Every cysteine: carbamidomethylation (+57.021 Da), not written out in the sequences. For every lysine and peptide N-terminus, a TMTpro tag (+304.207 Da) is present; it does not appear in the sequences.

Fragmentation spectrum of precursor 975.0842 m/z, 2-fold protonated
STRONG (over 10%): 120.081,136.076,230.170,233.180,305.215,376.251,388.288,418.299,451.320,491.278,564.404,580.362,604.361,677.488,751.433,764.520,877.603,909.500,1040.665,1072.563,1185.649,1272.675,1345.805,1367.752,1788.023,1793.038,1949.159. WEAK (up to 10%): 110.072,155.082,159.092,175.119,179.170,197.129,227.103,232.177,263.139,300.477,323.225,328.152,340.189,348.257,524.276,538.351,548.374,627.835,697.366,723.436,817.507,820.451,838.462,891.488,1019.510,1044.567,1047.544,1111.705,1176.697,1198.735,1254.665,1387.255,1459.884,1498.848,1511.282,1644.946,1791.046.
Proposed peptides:
* ADIFSAYISLLK [confident]
Mods: only the fixed ones
Elemental formula: C80[13C]14H151N15[15N]4O24
Monoisotopic mass: 1948.1530 Da
Bond coverage: 11 of 11
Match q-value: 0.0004
Protein match: Cullin-associated NEDD8-dissociated protein 1-like (LOC103051252, A0A9F5MQ10)
Taxon: Python bivittatus
Measured neutral mass: 1948.154 Da
Fragment matches: [(120.081, "Imm-F"), (136.076, "Imm-Y"), (305.215, "tag ion"), (348.257, "a1"), (376.251, "b1"), (451.320, "y1"), (491.278, "b2"), (564.404, "y2"), (604.361, "b3"), (677.488, "y3"), (723.436, "a4"), (751.433, "b4"), (764.520, "y4"), (820.451, "b5-18"), (838.462, "b5"), (877.603, "y5"), (891.488, "b6-18"), (909.500, "b6"), (1040.665, "y6"), (1044.567, "a7"), (1072.563, "b7"), (1111.705, "y7"), (1185.649, "b8"), (1198.735, "y8"), (1254.665, "b9-18"), (1272.675, "b9"), (1345.805, "y9"), (1367.752, "b10-18"), (1498.848, "b11"), (1949.159, "parent")]

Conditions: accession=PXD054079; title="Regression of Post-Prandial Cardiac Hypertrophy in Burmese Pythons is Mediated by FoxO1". Derived from Python bivittatus. The sample: material: heart ventricle tissue; mixed: pooled feeding timepoints (TMT multiplex). Protein cleavage by trypsin. Acquired on Q Exactive HF-X. These are deconvoluted peaks, so an ion of higher charge, the precursor included, can appear at its 1+ m/z.